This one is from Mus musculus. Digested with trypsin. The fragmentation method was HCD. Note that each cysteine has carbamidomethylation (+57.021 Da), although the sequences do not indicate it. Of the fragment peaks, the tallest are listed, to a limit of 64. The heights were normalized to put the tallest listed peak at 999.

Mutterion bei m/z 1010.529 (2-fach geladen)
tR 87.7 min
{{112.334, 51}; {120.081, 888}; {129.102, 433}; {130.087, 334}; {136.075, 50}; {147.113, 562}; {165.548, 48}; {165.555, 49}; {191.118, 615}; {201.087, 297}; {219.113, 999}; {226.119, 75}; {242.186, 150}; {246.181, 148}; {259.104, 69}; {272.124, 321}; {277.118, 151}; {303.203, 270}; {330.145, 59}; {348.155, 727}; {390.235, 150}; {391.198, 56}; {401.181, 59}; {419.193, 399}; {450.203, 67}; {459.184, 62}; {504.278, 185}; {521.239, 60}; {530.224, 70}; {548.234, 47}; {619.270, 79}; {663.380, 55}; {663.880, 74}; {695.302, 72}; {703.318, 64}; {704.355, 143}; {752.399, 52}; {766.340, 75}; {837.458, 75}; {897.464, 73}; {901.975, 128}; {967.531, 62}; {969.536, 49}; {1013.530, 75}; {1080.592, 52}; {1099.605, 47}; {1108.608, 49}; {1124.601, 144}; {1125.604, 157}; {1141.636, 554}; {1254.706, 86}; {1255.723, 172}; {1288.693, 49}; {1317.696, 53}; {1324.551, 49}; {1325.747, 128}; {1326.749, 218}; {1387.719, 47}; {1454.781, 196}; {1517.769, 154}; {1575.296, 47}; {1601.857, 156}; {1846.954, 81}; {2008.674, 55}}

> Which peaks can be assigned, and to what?
147.113 y1
246.181 y2
303.203 y3
390.235 y4
504.278 y5
704.355 y7
1141.636 y11
1254.706 y12
1325.747 y13
663.380 y13^2+
1454.781 y14
1601.857 y15
219.113 b2
348.155 b3
419.193 b4
695.302 b6
766.340 b7
129.102 y1-18
130.087 y1-17
1124.601 y11-17
330.145 b3-18
401.181 b4-18
191.118 a2
391.198 a4
201.087 int. AE
259.104 int. NSG
272.124 int. AEA
277.118 int. FE
120.081 F immonium
663.880 y13^2+ iso1
1125.604 y11-17 iso1

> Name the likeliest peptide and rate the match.
FAEAFEAIPRALAENSGVK
Reliability: 99%